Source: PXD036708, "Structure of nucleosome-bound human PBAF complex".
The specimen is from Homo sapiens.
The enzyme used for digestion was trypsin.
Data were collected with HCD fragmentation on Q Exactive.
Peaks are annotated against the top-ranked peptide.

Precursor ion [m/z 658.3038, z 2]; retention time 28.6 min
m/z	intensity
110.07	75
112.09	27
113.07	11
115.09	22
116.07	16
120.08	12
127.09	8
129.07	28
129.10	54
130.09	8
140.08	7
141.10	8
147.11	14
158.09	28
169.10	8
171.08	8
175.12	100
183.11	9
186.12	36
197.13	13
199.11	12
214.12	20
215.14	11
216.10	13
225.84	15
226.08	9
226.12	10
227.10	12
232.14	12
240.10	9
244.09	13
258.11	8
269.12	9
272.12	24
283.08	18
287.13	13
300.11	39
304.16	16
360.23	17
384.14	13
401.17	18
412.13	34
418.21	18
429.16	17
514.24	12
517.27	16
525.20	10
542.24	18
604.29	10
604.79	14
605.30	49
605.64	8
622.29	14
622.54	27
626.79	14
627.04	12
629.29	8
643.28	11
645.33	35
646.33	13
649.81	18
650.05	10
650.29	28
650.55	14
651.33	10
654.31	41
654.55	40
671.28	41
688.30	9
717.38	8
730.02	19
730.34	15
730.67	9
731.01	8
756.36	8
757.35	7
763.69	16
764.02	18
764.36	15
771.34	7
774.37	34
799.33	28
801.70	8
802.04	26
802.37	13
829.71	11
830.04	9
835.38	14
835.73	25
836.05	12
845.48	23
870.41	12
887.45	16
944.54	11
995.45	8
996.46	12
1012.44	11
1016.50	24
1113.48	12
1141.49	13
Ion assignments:
112.09 imm. R-NH3
158.09 y1-NH3
175.12 y1
272.12 a2
283.08 b2-NH3
287.13 y2-NH3
300.11 b2
304.16 y2
401.17 a3
412.13 b3-NH3
418.21 y3
429.16 b3
514.24 a4
517.27 y4
525.20 b4-NH3
542.24 b4
645.33 y5
649.81 prec-NH3++
671.28 b5
756.36 y6-H2O
757.35 y6-NH3
771.34 a6
774.37 y6
799.33 b6
887.45 y7
1012.44 b8
1016.50 y8
1141.49 b9
Peptide matches:
1) C[+39.9949]REIEQVNER: leaning
Measured neutral mass: 1314.593 Da